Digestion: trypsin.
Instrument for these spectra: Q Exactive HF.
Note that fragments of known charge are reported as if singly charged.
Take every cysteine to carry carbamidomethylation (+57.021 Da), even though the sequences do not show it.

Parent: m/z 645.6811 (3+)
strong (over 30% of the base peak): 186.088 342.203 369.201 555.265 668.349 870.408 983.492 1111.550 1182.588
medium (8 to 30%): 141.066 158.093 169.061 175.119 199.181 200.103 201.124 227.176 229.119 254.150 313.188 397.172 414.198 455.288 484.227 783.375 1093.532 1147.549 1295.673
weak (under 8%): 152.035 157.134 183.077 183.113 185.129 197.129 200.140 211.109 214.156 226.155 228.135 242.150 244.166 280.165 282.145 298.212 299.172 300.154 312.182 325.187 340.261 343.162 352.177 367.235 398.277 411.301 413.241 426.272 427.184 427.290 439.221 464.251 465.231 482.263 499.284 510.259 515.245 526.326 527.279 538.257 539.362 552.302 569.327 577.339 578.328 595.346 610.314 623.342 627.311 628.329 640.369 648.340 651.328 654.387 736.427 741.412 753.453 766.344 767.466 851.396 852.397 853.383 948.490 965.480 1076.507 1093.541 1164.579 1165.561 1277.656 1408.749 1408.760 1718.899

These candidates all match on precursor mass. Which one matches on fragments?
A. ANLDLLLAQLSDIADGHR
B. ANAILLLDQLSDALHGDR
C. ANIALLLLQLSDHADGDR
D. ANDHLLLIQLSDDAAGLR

A.

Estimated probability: 99%
Ion assignments: 870.408 (y8); 983.492 (y9); 186.088 (b2); 1182.588 (y11); 369.201 (y3); 342.203 (LDL internal); 555.265 (y5); 668.349 (y6); 1111.550 (y10); 783.375 (y7); 229.119 (LD internal); 169.061 (b2-NH3); 1295.673 (y12); 227.176 (LL internal); 313.188 (LAQ internal); 200.103 (AQ internal); 397.172 (b4-NH3); 199.181 (LL-CO internal); 175.119 (y1); 484.227 (y4); 201.124 (LS internal); 455.288 (LDLL internal); 414.198 (b4); 158.093 (a2); 510.259 (b5-NH3); 185.129 (LA internal); 299.172 (b3); 228.135 (NL internal); 648.340 (y12++); 200.140 (NL-CO internal); 623.342 (b6-NH3); 527.279 (b5); 343.162 (NLD internal); 426.272 (LLAQ internal); 640.369 (b6); 965.480 (y9-H2O); 340.261 (LLL internal); 157.134 (LA-CO internal); 298.212 (LLA internal); 1165.561 (y11-NH3); 1093.541 (y10-H2O); 300.154 (DIA internal); 282.145 (b3-NH3); 852.397 (y8-H2O); 736.427 (b7-NH3); 214.156 (QL-CO internal); 853.383 (y8-NH3); 183.113 (LS-H2O internal); 312.182 (y2); 1408.749 (y13); 1277.656 (y12-H2O); 242.150 (QL internal); 753.453 (b7); 1164.579 (y11-H2O); 352.177 (y3-NH3); 651.328 (y6-NH3); 766.344 (y7-NH3)